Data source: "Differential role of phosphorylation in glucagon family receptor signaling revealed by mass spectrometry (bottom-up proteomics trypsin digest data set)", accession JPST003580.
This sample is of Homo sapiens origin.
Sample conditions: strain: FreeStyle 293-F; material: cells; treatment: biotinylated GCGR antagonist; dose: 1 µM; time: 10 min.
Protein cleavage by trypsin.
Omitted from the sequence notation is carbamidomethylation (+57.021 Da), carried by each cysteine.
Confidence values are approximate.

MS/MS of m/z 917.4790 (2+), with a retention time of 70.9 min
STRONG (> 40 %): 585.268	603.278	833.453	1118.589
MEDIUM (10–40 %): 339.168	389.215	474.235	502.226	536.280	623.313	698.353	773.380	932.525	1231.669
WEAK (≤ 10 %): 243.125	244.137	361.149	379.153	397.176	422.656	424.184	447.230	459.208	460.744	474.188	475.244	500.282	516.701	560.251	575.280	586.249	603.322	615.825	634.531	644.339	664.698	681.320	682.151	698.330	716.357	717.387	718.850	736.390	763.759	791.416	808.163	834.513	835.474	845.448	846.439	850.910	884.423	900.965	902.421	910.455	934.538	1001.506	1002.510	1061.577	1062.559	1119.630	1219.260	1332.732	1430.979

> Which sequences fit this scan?
(-17.03)-QLNYTIGEVPISFVDR
Posterior probability: 0.99

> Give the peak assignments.
y3 (389.215); y4 (536.280); y5 (623.313); y6 (736.390); y7 (833.453); y8 (932.525); y9 (1061.577); y10 (1118.589); y11 (1231.669); y12 (1332.732); b3 (339.168); b4 (502.226); b5 (603.278); b6 (716.357); b7 (773.380); b8 (902.421); b9 (1001.506); b5-H2O (585.268); b5-NH3 (586.249); b6-H2O (698.353); b8-H2O (884.423); a4 (474.235); a5 (575.280); b9 M+1 (1002.510)

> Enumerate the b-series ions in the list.
b3, b4, b5, b6, b7, b8 and b9.

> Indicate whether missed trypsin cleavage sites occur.
Zero.